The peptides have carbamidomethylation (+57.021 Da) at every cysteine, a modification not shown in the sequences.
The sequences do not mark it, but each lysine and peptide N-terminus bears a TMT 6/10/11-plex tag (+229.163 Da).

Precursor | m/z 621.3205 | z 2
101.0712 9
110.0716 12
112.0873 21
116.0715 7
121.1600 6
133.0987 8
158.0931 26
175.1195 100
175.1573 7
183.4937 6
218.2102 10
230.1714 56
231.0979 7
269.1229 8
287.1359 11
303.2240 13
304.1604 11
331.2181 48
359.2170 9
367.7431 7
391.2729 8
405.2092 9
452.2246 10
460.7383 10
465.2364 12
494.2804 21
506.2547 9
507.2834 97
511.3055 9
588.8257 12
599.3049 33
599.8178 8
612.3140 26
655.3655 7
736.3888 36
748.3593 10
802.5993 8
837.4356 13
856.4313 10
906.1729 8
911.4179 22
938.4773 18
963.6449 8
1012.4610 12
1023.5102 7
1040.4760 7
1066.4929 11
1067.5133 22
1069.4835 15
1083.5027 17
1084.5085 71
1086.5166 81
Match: TYQNTTER (near certain)
Modifications: only the fixed ones
Molecular formula: C49[13C]4H85N14[15N]O19
Calculated mass: 1240.6251 Da
Precursor mass error: +1.1 ppm
Explained intensity: 47%
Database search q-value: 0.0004
Protein: Palmdelphin (PALMD, A0A8V0ZXS1)
Taxon: Gallus gallus
Observed mass: 1240.626 Da
Residues whose order the peaks leave open: Q3-N4
Explained peaks: 175.1195: y1, 304.1604: y2, 405.2092: y3, 506.2547: y4, 748.3593: y6, 911.4179: y7, 331.2181: b1, 494.2804: b2, 736.3888: b4, 837.4356: b5, 938.4773: b6, 1067.5133: b7, 158.0931: y1-17, 287.1359: y2-17, 303.2240: a1, 612.3140: parent-18^2+, 101.0712: imm(Q), 112.0873: imm(R-17), 230.1714: tag ion

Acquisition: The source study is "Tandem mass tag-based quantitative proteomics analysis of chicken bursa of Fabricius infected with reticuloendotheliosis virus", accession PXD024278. The sample under study is from Gallus gallus. Experimental condition: strain: specific-pathogen-free chicken; material: bursa of Fabricius; fraction: 5. The enzyme used for digestion was trypsin. Mass spectrometer: Q Exactive Plus. Fragmentation method: HCD.